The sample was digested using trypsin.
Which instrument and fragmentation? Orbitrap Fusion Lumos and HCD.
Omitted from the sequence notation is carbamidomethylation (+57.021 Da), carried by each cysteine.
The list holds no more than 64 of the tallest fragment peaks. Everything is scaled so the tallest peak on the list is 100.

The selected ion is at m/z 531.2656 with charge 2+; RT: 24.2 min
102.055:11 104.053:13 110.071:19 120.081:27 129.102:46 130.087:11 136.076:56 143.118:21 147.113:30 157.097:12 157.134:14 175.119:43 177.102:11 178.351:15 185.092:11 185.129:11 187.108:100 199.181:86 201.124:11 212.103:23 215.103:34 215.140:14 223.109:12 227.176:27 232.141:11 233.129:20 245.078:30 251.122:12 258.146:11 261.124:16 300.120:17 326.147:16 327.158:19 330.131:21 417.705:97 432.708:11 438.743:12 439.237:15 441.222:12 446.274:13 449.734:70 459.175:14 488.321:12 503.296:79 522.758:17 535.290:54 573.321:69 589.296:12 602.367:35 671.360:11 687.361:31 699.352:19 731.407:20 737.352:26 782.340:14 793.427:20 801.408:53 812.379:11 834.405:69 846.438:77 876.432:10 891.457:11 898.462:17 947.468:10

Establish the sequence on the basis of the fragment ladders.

Converting the precursor at m/z 531.2656 (2+) to neutral mass gives 1060.517 Da.

y series from the C-terminal end, starting value H2O + H+ (19.018):
y1 175.119: +156.101 = R
y2 232.141: +57.022 = G
y 573.321: +341.180 = a gap, not read here
y 687.361: +114.040 = N
y 801.408: +114.047 = N
y 898.462: +97.054 = P
Step from the final y ion to the whole peptide (MH+): 163.06 = Y

Together the steps give YPNN(341.180 Da)GR, with each open stretch written as its mass.

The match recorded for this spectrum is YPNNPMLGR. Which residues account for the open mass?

PML accounts for the 341.180 gap (calc. 341.177).
Calculated mass 1060.512 Da; observed 1060.517 Da.

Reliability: 0.99
Fragment assignments:
m/z 104.053: immonium M
m/z 136.076: immonium Y
m/z 175.119: y1
m/z 232.141: y2
m/z 233.129: a2
m/z 261.124: b2
m/z 326.147: int. PNN
m/z 441.222: y8-NH3++
m/z 449.734: y8++
m/z 522.758: parent-NH3++
m/z 573.321: y5
m/z 687.361: y6
m/z 801.408: y7
m/z 812.379: b7-H2O
m/z 898.462: y8